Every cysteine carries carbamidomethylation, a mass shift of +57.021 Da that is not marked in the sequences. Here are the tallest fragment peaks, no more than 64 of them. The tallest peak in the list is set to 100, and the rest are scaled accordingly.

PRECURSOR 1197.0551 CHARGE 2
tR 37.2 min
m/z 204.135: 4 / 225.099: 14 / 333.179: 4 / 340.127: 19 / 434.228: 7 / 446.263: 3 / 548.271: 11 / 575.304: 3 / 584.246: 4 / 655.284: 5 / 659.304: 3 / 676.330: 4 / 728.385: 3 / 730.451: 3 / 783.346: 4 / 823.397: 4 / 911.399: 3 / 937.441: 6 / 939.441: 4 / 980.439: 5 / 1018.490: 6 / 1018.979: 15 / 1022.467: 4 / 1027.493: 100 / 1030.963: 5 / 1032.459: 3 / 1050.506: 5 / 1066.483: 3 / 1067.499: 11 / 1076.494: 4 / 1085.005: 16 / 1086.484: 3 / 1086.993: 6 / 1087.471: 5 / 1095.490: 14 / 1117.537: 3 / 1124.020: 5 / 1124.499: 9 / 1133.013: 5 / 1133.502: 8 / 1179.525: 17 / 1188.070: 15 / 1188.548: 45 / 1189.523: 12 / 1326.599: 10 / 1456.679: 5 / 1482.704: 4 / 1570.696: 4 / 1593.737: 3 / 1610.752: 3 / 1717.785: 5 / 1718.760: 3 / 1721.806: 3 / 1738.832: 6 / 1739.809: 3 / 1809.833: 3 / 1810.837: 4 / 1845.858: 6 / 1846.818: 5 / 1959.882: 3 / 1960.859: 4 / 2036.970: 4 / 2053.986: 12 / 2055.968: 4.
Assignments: y2 at 204.135; y3 at 333.179; y4 at 434.228; y5 at 548.271; y6 at 676.330; y7 at 823.397; y8 at 937.441; y9 at 1066.483; y11 at 1326.599; y12 at 1482.704; y13 at 1610.752; y14 at 1738.832; y15 at 1809.833; y17 at 2053.986; y17^2 at 1027.493; y18^2 at 1085.005; b2 at 225.099; b3 at 340.127; b5 at 584.246; b6 at 655.284; b7 at 783.346; b8 at 911.399; b9 at 1067.499; b12 at 1456.679; b13 at 1570.696; b14 at 1717.785; b15 at 1845.858; b16 at 1959.882; b16^2 at 980.439; b17^2 at 1030.963; b18^2 at 1095.490; y6-NH3 at 659.304; y13-NH3 at 1593.737; y14-NH3 at 1721.806; y17-NH3 at 2036.970; y17-H2O^2 at 1018.490; y17-NH3^2 at 1018.979; y18-NH3^2 at 1076.494; b17-NH3^2 at 1022.467; b18-H2O^2 at 1086.484; b18-NH3^2 at 1086.993; prec-NH3^2 at 1188.548; int PFAQQR at 728.385; y15 iso1 at 1810.837
Leading candidate: SHDPFAQQRPYENFQNTEGK, secure
Modified residues: none
Calculated mass: 2392.0832 Da
Mass error: +5.2 ppm
Share of listed intensity explained: 78%
Bond coverage: 15 of 19
Protein: Receptor-interacting serine/threonine-protein kinase 1 (RIPK1, Q13546)
Location: 416-435
Neutral mass: 2392.096 Da
Residues the ladder does not order: S1-H2, P4-F5, P10-Y11, G19-K20

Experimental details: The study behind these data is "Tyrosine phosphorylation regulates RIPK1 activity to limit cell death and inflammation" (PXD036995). This one is from Homo sapiens. Experimental condition: strain: HEK293T; material: cells; genotype: overexpression of Flag-tagged human RIPK1; treatment: anti-Flag pull-down of Flag-RIPK1; extract: anti-Flag immunoprecipitate, in-gel tryptic digest. Digestion enzyme: trypsin. Data were collected with HCD fragmentation on Orbitrap Fusion.